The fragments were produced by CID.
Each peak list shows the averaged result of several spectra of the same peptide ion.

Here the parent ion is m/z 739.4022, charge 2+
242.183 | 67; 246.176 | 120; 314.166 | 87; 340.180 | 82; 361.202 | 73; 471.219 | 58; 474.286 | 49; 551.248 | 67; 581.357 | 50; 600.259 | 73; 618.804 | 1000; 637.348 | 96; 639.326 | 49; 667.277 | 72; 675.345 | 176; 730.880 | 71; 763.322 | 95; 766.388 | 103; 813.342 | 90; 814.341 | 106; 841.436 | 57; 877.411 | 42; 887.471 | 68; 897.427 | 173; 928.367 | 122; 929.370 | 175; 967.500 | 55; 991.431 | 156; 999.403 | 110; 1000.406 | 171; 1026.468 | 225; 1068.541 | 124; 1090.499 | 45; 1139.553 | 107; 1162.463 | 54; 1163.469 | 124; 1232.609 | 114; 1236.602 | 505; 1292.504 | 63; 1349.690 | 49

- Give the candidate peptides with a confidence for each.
  KLPLEMEYIDVK
ID confidence: 99%
Runners-up: nothing close

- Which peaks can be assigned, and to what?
  242.18  b2
246.18  y2
340.18  int. PLE
361.20  y3
471.22  int. PLEM
474.29  y4
581.36  b5
600.26  int. PLEME
618.80  y10++
637.35  y5
675.35  y11++
730.88  precursor-NH3++
763.32  int. PLEMEY
766.39  y6
841.44  b7
897.43  y7
1026.47  y8
1139.55  y9
1232.61  b10
1236.60  y10
1349.69  y11

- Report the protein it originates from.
  Methylthioribose-1-phosphate isomerase (IDI2, B6TZD1), residues 24 to 35.